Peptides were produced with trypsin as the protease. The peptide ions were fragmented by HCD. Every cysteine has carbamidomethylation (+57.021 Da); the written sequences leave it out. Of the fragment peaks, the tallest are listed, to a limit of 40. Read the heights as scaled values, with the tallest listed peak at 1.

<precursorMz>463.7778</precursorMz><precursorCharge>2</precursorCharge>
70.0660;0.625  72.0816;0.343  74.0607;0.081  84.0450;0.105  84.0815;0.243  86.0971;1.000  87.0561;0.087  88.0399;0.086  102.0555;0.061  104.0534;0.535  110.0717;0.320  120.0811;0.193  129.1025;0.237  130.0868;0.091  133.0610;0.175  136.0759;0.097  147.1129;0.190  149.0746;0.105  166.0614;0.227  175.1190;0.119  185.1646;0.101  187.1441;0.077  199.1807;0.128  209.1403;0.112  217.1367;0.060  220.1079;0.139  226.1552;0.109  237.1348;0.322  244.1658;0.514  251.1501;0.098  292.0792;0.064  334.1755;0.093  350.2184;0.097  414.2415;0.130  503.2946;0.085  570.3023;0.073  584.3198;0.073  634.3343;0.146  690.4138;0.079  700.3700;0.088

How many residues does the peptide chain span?
8 residues.

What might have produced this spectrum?
VHLYGIPK, probability 99%

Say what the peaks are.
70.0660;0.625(P immonium)  72.0816;0.343(V immonium)  74.0607;0.081(?)  84.0450;0.105(?)  84.0815;0.243(K-17 immonium)  86.0971;1.000(L/I immonium)  87.0561;0.087(?)  88.0399;0.086(?)  102.0555;0.061(?)  104.0534;0.535(?)  110.0717;0.320(H immonium)  120.0811;0.193(?)  129.1025;0.237(y1-18)  130.0868;0.091(y1-17)  133.0610;0.175(?)  136.0759;0.097(Y immonium)  147.1129;0.190(y1)  149.0746;0.105(?)  166.0614;0.227(?)  175.1190;0.119(?)  185.1646;0.101(?)  187.1441;0.077(?)  199.1807;0.128(?)  209.1403;0.112(a2)  217.1367;0.060(?)  220.1079;0.139(?)  226.1552;0.109(y2-18)  237.1348;0.322(b2)  244.1658;0.514(y2)  251.1501;0.098(int. HL)  292.0792;0.064(?)  334.1755;0.093(int. LYG)  350.2184;0.097(b3)  414.2415;0.130(y7(2+))  503.2946;0.085(?)  570.3023;0.073(b5)  584.3198;0.073(?)  634.3343;0.146(?)  690.4138;0.079(y6)  700.3700;0.088(?)

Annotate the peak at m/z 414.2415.
For m/z 414.2415, the assignment is y7(2+): the last 7 residues (HLYGIPK), charge 2+.